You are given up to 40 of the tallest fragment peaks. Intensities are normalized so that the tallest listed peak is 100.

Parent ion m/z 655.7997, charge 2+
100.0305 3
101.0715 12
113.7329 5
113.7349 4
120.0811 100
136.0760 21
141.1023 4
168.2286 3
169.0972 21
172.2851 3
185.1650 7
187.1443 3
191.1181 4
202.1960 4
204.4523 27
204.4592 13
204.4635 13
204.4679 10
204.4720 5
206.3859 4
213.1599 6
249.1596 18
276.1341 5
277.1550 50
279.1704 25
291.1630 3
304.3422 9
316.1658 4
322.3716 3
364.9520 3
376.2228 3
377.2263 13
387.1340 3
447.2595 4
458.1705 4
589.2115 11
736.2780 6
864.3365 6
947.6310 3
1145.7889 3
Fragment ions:
279.1704 → y2
447.2595 → y4
387.1340 → b3
458.1705 → b4
589.2115 → b5
736.2780 → b6
864.3365 → b7
316.1658 → internal PAF
101.0715 → immonium Q
120.0811 → immonium F
Candidates, best first:
#1 C(cam)PEAMFQPAFL - firm
Modified residues: carbamidomethylation on C1 | Elemental formula: C60H87N13O16S2 | Theoretical neutral mass: 1309.5835 Da | Error: +1.0 ppm | Backbone bonds with an ion: 6 of 10 | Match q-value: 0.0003 | Observed mass: 1309.585 Da

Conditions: The digesting enzyme was trypsin. Source instrument: Q Exactive.